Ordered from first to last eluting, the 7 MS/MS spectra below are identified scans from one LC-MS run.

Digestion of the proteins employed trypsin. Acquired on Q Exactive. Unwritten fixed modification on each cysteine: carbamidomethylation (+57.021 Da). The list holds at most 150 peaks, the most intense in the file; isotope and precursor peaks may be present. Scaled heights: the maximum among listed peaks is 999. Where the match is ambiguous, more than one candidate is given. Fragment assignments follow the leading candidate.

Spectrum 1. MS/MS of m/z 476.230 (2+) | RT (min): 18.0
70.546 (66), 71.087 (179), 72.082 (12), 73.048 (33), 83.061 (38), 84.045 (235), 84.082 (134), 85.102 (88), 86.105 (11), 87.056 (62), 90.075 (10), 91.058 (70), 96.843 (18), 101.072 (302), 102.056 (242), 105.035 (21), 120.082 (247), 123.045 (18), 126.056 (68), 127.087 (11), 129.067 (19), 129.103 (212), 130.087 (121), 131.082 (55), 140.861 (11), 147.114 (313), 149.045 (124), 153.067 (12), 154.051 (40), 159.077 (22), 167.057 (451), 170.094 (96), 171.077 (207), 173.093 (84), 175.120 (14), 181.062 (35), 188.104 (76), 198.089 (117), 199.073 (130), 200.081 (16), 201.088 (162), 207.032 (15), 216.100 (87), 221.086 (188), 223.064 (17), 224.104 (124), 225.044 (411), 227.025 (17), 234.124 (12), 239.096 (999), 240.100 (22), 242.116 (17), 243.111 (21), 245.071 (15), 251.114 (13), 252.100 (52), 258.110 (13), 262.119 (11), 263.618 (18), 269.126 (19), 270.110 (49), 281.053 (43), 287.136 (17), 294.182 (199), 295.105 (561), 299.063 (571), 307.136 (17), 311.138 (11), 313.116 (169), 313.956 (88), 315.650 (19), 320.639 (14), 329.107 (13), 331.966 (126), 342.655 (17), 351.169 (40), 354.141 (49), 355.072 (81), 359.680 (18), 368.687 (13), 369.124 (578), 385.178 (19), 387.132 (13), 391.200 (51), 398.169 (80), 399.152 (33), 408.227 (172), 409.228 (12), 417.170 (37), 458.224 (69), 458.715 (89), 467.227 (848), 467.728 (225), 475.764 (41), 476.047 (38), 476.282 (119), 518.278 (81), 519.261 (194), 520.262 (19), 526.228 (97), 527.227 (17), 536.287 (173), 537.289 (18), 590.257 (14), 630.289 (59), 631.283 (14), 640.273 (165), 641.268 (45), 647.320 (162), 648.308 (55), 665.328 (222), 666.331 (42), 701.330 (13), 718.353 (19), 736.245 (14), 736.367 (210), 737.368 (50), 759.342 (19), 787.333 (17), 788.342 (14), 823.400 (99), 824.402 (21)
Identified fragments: 84.045 E-H2O immonium, 84.082 K-NH3 immonium, 87.056 N immonium, 101.072 a1, 102.056 E immonium, 120.082 F immonium, 129.103 y1-H2O, 130.087 y1-NH3, 147.114 y1, 188.104 a2, 198.089 b2-H2O, 199.073 b2-NH3, 216.100 b2, 269.126 b3-H2O, 270.110 b3-NH3, 287.136 b3, 294.182 y2, 359.680 y6-H2O++, 368.687 y6++, 391.200 y3-NH3, 398.169 b4-H2O, 399.152 b4-NH3, 408.227 y3, 409.228 y3 iso1, 467.227 p-H2O++, 467.728 p-H2O++ iso1, 518.278 y4-H2O, 519.261 y4-NH3, 520.262 y4-NH3 iso1, 526.228 b5-H2O, 527.227 b5-H2O iso1, 536.287 y4, 537.289 y4 iso1, 640.273 b6-H2O, 647.320 y5-H2O, 648.308 y5-NH3, 665.328 y5, 666.331 y5 iso1, 718.353 y6-H2O, 736.367 y6, 737.368 y6 iso1, 823.400 y7, 824.402 y7 iso1
First choice: QSAEQNFK
Estimated confidence: confident
Competing matches: none close
Stretches of unproven order: none

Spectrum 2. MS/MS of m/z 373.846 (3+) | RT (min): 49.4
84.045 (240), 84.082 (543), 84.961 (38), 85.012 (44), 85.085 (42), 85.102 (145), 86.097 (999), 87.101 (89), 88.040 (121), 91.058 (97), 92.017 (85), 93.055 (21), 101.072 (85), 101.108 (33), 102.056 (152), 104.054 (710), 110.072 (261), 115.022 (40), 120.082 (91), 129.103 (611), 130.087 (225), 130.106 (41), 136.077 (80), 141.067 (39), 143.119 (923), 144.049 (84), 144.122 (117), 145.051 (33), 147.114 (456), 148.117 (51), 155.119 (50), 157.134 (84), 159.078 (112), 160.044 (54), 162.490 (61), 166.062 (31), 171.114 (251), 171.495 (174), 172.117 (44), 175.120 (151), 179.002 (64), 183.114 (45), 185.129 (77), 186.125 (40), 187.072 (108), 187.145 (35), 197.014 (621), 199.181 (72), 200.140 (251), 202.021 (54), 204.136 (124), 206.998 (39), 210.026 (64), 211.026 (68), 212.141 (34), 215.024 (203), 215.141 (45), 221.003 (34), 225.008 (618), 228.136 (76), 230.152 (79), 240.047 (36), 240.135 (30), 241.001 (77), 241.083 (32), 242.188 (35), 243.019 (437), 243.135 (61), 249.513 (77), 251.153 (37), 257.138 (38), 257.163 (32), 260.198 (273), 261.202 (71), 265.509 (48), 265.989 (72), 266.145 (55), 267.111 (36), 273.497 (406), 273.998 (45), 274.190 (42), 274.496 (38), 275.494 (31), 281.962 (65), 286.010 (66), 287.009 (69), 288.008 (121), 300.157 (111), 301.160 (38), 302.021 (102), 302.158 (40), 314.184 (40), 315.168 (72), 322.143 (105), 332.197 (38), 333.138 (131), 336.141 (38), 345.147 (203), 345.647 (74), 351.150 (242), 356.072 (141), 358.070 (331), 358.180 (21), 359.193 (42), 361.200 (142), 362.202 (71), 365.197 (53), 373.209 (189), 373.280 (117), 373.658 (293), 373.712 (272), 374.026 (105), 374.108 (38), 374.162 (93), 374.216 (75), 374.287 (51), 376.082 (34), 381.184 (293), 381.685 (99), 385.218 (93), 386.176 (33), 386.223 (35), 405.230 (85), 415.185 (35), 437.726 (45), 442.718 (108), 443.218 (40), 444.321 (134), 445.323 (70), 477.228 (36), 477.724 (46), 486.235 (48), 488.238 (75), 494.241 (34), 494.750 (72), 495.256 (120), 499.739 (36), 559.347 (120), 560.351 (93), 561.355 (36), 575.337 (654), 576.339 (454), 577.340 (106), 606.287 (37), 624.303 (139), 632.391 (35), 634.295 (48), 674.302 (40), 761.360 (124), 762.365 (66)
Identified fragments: 84.045 E-H2O immonium, 84.082 K-NH3 immonium, 85.085 K-NH3 immonium iso1, 86.097 L/I immonium, 87.101 L/I immonium iso1, 101.072 Q immonium, 101.108 K immonium, 102.056 E immonium, 104.054 M immonium, 110.072 H immonium, 129.103 y1-H2O, 130.087 y1-NH3, 130.106 y1-H2O iso1, 136.077 Y immonium, 147.114 y1, 148.117 y1 iso1, 186.125 y2-H2O, 204.136 y2, 314.184 y3-H2O, 315.168 y3-NH3, 332.197 y3, 365.197 int NIH, 381.184 y6++, 381.685 y6++ iso1, 437.726 y7++, 486.235 y8-NH3++, 494.241 int NIHE, 494.750 y8++, 495.256 y4, 606.287 y5-H2O, 624.303 y5, 761.360 y6, 762.365 y6 iso1
First choice: MNIHEYQGK
Estimated confidence: confident
Competing matches: none close
Stretches of unproven order: none
Likely co-fragmented peptide: TKEEADALIK/3 at m/z 373.21, with 230.152 b2, 260.198 y2, 359.193 b3, 373.280 y3, 444.321 y4, 488.238 b4, 559.347 y5, 674.302 b6

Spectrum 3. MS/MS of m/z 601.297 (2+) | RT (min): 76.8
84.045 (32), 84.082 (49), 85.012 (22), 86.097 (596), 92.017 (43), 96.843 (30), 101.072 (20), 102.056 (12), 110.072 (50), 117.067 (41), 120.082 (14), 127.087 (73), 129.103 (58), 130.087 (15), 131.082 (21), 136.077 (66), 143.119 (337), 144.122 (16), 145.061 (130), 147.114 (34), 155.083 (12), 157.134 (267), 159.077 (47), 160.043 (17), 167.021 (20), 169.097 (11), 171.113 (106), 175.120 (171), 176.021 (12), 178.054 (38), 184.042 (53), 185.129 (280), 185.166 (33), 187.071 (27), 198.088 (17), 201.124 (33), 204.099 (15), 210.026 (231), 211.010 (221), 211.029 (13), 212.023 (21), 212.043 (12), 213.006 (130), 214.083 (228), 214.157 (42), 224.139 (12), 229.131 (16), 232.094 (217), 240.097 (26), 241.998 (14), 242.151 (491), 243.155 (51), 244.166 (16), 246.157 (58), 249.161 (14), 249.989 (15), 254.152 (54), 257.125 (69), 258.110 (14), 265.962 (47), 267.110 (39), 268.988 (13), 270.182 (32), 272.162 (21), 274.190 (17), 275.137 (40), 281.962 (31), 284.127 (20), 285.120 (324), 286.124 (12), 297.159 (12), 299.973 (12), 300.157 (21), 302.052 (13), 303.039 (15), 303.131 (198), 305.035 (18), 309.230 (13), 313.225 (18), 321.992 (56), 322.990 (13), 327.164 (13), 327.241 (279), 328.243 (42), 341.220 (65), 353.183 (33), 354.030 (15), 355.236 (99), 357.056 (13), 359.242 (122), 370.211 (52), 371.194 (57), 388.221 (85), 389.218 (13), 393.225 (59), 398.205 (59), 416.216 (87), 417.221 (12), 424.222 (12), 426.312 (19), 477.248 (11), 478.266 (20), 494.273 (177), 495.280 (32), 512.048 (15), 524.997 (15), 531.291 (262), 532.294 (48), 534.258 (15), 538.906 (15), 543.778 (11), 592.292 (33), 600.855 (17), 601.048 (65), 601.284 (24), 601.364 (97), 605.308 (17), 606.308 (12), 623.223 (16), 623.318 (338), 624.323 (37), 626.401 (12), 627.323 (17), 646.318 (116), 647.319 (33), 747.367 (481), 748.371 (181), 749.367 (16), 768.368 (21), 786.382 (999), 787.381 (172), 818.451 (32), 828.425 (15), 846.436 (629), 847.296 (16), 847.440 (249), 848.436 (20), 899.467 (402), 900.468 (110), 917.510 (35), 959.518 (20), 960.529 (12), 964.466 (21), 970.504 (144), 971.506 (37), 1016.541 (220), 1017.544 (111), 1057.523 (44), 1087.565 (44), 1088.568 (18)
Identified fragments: 84.045 E-H2O immonium, 86.097 L/I immonium, 102.056 E immonium, 117.067 a2, 120.082 F immonium, 131.082 int SA-CO, 136.077 Y immonium, 145.061 b2, 159.077 int SA, 175.120 y1, 204.099 a3, 214.083 b3-H2O, 229.131 y2-NH3, 232.094 b3, 246.157 y2, 254.152 int SAL-H2O, 272.162 int SAL, 275.137 a4, 285.120 b4-H2O, 286.124 b4-H2O iso1, 303.131 b4, 388.221 a5, 393.225 y3, 398.205 b5-H2O, 416.216 b5, 417.221 b5 iso1, 477.248 y4-NH3, 494.273 y4, 495.280 y4 iso1, 592.292 p-H2O++, 605.308 y5-H2O, 606.308 y5-H2O iso1, 623.318 y5, 624.323 y5 iso1, 768.368 y6-H2O, 786.382 y6, 787.381 y6 iso1, 899.467 y7, 900.468 y7 iso1, 970.504 y8, 971.506 y8 iso1
First choice: SGSALYETFAR
Estimated confidence: confident
Competing matches: none close
Stretches of unproven order: S1-G2
Likely co-fragmented peptide: LAGIVTDGDLAR/2 at m/z 600.83, with 185.129 b2, 242.151 b3, 355.236 b4, 359.242 y3, 531.291 y5, 646.318 y6, 747.367 y7, 846.436 y8, 959.518 y9, 1016.541 y10

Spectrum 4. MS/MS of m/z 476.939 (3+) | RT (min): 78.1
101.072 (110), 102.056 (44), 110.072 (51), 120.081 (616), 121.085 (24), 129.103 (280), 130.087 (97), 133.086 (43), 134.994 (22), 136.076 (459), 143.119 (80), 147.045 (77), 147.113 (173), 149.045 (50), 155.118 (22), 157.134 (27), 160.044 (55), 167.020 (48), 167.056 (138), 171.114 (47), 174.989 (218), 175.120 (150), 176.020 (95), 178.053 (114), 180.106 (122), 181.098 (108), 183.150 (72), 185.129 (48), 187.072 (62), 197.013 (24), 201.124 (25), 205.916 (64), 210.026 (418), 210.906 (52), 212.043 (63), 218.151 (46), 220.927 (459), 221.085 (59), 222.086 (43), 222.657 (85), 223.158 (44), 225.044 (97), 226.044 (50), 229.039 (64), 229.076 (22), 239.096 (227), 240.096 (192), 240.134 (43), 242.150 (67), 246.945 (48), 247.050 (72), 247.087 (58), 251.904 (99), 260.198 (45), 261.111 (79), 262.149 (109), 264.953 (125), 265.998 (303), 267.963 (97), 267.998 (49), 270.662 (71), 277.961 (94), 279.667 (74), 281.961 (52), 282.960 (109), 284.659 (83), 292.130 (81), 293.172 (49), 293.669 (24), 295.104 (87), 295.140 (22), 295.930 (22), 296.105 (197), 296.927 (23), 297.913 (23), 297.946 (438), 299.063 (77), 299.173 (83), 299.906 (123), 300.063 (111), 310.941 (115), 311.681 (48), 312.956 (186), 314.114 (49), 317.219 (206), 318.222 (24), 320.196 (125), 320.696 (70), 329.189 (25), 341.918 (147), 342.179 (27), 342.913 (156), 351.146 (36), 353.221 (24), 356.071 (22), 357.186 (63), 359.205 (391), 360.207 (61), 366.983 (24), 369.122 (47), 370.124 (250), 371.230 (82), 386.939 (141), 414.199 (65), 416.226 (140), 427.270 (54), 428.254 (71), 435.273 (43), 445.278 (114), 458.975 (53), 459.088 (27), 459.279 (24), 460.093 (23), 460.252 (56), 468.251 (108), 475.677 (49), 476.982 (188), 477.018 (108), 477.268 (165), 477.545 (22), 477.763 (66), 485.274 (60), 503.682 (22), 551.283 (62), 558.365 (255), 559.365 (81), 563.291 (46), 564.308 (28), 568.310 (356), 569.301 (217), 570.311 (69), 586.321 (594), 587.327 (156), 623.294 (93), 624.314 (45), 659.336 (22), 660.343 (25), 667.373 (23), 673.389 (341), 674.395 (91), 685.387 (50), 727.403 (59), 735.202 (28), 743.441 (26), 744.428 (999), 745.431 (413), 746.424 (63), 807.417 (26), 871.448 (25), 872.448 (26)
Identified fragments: 101.072 Q immonium, 102.056 E immonium, 129.103 y1-H2O, 130.087 y1-NH3, 147.113 y1, 240.134 b2-H2O, 260.198 y2, 284.659 b5-H2O++, 299.173 int LQG, 317.219 y3, 318.222 y3 iso1, 353.221 b3-H2O, 371.230 b3, 414.199 int DLQG, 427.270 y4-H2O, 428.254 y4-NH3, 445.278 y4, 468.251 b4-NH3, 485.274 b4, 558.365 y5, 559.365 y5 iso1, 568.310 b5-H2O, 569.301 b5-NH3, 586.321 b5, 587.327 b5 iso1, 667.373 b6-H2O, 673.389 y6, 674.395 y6 iso1, 685.387 b6, 727.403 y7-NH3, 744.428 y7, 745.431 y7 iso1, 871.448 b8, 872.448 b8 iso1
First choice: KEINTVADLQGLK
Estimated confidence: confident
Competing matches: none close
Stretches of unproven order: K1-I3

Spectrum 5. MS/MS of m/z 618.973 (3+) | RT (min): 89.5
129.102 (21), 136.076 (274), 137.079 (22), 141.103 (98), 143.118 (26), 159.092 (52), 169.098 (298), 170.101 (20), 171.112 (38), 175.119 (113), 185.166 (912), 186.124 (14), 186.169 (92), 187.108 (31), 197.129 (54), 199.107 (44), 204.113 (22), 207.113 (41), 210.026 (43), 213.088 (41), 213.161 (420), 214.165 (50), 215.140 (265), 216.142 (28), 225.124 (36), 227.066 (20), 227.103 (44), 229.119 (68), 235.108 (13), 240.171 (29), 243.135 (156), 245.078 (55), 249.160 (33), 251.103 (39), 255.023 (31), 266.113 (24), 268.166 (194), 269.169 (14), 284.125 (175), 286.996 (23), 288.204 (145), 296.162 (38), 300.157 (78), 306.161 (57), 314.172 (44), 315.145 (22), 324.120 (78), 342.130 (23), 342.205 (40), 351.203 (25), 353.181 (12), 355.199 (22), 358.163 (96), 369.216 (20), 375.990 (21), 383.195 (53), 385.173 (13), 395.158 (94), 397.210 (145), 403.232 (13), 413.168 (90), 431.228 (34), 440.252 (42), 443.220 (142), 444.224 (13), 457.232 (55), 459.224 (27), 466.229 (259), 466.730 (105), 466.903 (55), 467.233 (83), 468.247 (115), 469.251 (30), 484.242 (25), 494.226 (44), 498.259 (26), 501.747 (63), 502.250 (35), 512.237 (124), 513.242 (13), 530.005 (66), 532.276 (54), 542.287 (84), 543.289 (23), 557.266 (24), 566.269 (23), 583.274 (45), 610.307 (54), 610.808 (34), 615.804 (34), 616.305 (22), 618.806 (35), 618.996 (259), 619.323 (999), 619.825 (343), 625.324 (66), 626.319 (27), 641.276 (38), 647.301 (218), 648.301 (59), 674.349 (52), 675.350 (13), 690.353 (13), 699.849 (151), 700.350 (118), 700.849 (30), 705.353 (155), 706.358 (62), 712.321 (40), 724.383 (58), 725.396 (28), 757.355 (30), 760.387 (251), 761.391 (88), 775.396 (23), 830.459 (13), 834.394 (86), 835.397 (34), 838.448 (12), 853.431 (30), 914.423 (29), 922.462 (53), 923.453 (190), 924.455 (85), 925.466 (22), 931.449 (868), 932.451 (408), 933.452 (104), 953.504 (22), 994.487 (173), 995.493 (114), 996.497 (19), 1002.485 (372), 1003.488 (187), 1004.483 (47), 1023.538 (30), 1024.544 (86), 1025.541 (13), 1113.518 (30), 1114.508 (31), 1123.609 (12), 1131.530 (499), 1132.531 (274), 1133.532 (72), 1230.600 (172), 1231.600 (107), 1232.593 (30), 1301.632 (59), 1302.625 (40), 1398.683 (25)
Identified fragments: 136.076 Y immonium, 137.079 Y immonium iso1, 141.103 int PA-CO, 143.118 int AV-CO, 169.098 int PA, 170.101 int PA iso1, 171.112 int AV, 175.119 y1, 185.166 a2, 186.169 a2 iso1, 199.107 int PE-CO, 213.088 int DP, 213.161 b2, 214.165 b2 iso1, 215.140 int LE-CO, 216.142 int LE-CO iso1, 225.124 int LE-H2O, 227.066 int ED-H2O, 227.103 int PE, 229.119 int VE, 243.135 int LE, 245.078 int ED, 268.166 int PAV, 269.169 int PAV iso1, 284.125 int DPA, 300.157 int AVE, 306.161 y2, 324.120 int EDP-H2O, 342.130 int EDP, 342.205 b3, 353.181 y5++, 358.163 int LED, 383.195 int DPAV, 397.210 int PAVE, 413.168 int EDPA, 443.220 y3, 444.224 y3 iso1, 457.232 b4, 466.229 y7++, 466.730 y7++ iso1, 467.233 y7++ iso2, 468.247 int PAVEA, 469.251 int PAVEA iso1, 501.747 y8++, 502.250 y8++ iso1, 542.287 y4, 543.289 y4 iso1, 557.266 y9-H2O++, 566.269 y9++, 615.804 y10++, 616.305 y10++ iso1, 625.324 b6, 699.849 y12++, 700.350 y12++ iso1, 700.849 y12++ iso2, 705.353 y5, 706.358 y5 iso1, 724.383 b7, 757.355 y13++, 834.394 y6, 835.397 y6 iso1, 853.431 b8, 914.423 y7-NH3, 931.449 y7, 932.451 y7 iso1, 933.452 y7 iso2, 1002.485 y8, 1003.488 y8 iso1, 1004.483 y8 iso2, 1113.518 y9-H2O, 1114.508 y9-NH3, 1131.530 y9, 1132.531 y9 iso1, 1133.532 y9 iso2, 1230.600 y10, 1231.600 y10 iso1, 1232.593 y10 iso2, 1301.632 y11, 1302.625 y11 iso1, 1398.683 y12
First choice: VLEDPAVEAPEYVHMR
Estimated confidence: confident
Competing matches: none close
Stretches of unproven order: V1-L2

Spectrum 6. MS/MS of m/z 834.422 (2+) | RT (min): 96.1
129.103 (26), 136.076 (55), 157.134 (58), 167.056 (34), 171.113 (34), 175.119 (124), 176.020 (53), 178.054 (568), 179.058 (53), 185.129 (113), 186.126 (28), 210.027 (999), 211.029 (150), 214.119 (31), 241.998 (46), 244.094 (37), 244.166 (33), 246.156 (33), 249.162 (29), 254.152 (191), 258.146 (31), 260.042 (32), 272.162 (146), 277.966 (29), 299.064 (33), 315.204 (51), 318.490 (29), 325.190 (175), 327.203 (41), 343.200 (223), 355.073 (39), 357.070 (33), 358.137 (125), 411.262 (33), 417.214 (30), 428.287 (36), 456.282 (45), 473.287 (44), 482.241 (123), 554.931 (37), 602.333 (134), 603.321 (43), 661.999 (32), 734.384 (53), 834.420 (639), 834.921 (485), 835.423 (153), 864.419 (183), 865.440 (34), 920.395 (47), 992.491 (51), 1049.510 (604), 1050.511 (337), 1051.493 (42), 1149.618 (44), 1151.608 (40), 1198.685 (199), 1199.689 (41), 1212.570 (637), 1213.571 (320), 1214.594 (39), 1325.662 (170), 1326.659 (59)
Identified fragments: 136.076 Y immonium, 157.134 a2, 175.119 y1, 185.129 b2, 244.094 int EN, 244.166 a3, 246.156 y2, 254.152 b3-H2O, 272.162 b3, 315.204 a4, 325.190 b4-H2O, 343.200 b4, 428.287 a5, 456.282 b5, 473.287 y4, 602.333 y5, 864.419 y7, 992.491 y8, 1049.510 y9, 1050.511 y9 iso1, 1212.570 y10, 1213.571 y10 iso1, 1325.662 y11, 1326.659 y11 iso1
First choice: LASALYGQFDENLAR
Estimated confidence: confident
Competing matches: none close
Stretches of unproven order: L1-A2, F9-D10, N12-L13

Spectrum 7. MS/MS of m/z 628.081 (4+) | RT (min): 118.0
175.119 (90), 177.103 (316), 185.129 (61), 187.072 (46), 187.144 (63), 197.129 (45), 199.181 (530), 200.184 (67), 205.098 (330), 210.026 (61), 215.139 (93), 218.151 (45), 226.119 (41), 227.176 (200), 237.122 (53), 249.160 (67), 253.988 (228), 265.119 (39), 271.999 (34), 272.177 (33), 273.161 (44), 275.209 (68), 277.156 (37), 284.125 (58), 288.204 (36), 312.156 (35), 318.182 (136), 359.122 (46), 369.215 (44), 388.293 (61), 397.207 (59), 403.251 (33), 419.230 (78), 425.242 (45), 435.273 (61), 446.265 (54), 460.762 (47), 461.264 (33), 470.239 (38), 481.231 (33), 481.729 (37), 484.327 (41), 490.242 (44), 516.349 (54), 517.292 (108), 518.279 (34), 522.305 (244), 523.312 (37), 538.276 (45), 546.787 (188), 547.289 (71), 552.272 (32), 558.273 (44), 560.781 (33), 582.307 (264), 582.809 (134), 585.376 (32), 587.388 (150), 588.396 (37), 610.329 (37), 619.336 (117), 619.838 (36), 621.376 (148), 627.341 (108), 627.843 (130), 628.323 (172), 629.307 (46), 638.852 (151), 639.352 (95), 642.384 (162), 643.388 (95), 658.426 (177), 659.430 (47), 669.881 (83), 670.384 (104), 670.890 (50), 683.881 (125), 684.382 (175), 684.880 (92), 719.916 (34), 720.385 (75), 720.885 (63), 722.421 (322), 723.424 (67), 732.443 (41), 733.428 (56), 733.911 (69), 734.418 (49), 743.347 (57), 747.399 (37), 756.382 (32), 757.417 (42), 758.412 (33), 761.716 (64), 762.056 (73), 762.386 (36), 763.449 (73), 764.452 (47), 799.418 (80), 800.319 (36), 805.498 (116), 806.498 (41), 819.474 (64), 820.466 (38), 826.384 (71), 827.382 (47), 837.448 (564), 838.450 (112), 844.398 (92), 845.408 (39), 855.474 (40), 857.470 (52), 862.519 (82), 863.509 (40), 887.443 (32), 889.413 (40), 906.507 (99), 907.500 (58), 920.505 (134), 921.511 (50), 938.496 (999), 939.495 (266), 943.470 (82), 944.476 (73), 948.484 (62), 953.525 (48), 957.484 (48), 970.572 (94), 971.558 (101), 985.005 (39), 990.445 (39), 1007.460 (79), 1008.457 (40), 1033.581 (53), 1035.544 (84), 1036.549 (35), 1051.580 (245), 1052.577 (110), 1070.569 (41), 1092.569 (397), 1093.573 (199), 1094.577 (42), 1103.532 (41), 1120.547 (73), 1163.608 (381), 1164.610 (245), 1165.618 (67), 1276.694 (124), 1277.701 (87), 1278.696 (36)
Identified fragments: 199.181 a2, 200.184 a2 iso1, 227.176 b2, 275.209 y2, 359.122 int AGDD, 388.293 y3, 403.251 y7++, 419.230 b8-H2O++, 460.762 y8++, 461.264 y8++ iso1, 516.349 y4, 518.279 y9++, 538.276 y10-NH3++, 546.787 y10++, 547.289 y10++ iso1, 582.307 y11++, 582.809 y11++ iso1, 587.388 y5, 588.396 y5 iso1, 638.852 y12++, 639.352 y12++ iso1, 658.426 y6, 659.430 y6 iso1, 720.385 y13++, 720.885 y13++ iso1, 761.716 y21+++, 762.056 y21+++ iso1, 762.386 y21+++ iso2, 799.418 y22+++, 805.498 y7, 806.498 y7 iso1, 837.448 b8-H2O, 838.450 b8-H2O iso1, 844.398 b16-NH3++, 855.474 b8, 920.505 y8, 921.511 y8 iso1, 985.005 y18++, 1035.544 y9, 1036.549 y9 iso1, 1070.569 b10, 1092.569 y10, 1093.573 y10 iso1, 1094.577 y10 iso2, 1163.608 y11, 1164.610 y11 iso1, 1165.618 y11 iso2, 1276.694 y12, 1277.701 y12 iso1, 1278.696 y12 iso2
First choice: ILADKGWANTYLAGDDFAAQLKK
Estimated confidence: confident
Competing matches: none close
Stretches of unproven order: A3-K5, G6-A8, N9-T10